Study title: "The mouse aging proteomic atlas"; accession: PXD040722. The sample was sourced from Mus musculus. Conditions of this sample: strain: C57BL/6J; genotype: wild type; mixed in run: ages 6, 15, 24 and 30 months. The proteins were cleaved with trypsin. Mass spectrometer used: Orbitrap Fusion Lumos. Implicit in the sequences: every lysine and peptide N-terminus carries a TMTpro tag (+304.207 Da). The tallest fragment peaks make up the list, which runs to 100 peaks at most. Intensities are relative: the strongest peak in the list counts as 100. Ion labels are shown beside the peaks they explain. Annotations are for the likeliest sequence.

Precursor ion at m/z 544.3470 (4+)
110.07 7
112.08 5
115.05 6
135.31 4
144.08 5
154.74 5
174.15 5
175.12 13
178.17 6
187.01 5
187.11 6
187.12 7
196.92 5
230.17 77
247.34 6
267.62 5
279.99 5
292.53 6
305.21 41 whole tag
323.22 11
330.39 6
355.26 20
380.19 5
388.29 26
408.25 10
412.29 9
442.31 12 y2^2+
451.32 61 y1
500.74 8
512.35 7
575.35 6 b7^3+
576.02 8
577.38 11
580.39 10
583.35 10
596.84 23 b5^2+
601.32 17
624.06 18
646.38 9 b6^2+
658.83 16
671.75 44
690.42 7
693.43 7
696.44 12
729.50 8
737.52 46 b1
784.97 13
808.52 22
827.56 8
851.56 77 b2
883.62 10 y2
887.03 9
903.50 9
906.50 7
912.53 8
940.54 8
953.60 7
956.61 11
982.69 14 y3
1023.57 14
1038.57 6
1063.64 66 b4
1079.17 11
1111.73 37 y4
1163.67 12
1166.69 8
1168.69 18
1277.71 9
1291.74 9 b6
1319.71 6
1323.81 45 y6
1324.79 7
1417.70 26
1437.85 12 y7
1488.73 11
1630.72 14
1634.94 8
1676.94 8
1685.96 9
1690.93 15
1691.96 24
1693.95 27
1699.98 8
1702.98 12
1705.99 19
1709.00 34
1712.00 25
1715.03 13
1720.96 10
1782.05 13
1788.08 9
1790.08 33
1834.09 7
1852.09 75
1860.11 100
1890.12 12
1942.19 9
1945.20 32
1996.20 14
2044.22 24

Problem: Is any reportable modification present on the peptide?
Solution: No reportable modification.

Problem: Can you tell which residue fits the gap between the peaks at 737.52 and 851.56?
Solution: The spacing comes out at 114.04. That corresponds to asparagine (N), residue mass 114.04.

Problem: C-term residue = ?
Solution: Lysine (K).

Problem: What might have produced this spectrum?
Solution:
#1 KNPDEVKK (0.99)

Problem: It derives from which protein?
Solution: Parvalbumin alpha (Pvalb, P32848), residues 39 to 46.

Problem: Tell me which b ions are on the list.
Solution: b1, b2, b4, b5, b6 and b7.